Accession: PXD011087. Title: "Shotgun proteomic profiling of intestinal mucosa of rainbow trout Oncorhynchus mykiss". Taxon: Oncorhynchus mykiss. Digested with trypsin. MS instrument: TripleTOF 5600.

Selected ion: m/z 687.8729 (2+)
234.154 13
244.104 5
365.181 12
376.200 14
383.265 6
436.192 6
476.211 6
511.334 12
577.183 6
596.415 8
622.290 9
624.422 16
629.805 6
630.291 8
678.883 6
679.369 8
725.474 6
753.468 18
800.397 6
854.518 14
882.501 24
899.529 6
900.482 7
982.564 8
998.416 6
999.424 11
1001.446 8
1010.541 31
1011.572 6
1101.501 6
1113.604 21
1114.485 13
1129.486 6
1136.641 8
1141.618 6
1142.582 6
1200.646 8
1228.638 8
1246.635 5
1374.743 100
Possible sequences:
1. RIIQLEEQMSK - near certain, 99%
Modified residues: none
Intensity explained: 50%
Cleavages seen: 7 of 10
Residues the ladder does not order: R1-Q4
Marked peaks:
1374.743,parent
882.501,b7
753.468,b6
624.422,b5
854.518,a7
511.334,b4
365.181,y3
622.290,y5
679.369,parent-NH3²⁺
1200.646,y10-H2O
1228.638,b10
1141.618,b9
476.211,y4-NH3